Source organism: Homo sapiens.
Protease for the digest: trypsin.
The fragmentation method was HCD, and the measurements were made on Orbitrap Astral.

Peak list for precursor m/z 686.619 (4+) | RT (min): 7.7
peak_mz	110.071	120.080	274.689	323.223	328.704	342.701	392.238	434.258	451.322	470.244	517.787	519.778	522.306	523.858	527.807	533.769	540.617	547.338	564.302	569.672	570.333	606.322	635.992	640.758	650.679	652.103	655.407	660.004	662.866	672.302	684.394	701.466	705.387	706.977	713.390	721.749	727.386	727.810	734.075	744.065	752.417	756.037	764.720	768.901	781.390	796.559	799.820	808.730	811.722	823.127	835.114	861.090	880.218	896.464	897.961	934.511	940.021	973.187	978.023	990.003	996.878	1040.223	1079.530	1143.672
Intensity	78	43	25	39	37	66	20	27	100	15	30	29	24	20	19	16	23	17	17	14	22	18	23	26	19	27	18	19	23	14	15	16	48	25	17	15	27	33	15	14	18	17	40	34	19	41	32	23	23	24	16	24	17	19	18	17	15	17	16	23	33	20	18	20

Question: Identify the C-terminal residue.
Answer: It is lysine (K).

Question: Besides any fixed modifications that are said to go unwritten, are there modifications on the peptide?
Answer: Yes. Reportable: a TMTpro tag on the N-terminus, oxidation on M11 and a TMTpro tag on K18.

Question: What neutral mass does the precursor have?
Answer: 2742.447 Da. Working: subtract the proton mass 1.00728 from the m/z, then multiply by 4.

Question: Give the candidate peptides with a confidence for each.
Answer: (+304.21)-ELHVGENQIEM(+15.99)LEAEHLK(+304.21)
Est. probability: 99%

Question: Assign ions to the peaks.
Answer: y1 at 451.322, y3 at 701.466, y7 at 1143.672, b1 at 434.258, b2 at 547.338, b3 at 684.394, b3(2+) at 342.701, b4(2+) at 392.238, b8(2+) at 606.322, b9(2+) at 662.866, b10(2+) at 727.386, immonium H at 110.071

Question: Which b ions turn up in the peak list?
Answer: b1, b2, b3, b4, b8, b9 and b10.

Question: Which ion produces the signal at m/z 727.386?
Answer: The peak at m/z 727.386 belongs to b10(2+), i.e. the first 10 residues (ELHVGENQIE), charge 2+.

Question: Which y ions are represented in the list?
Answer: y1, y3 and y7.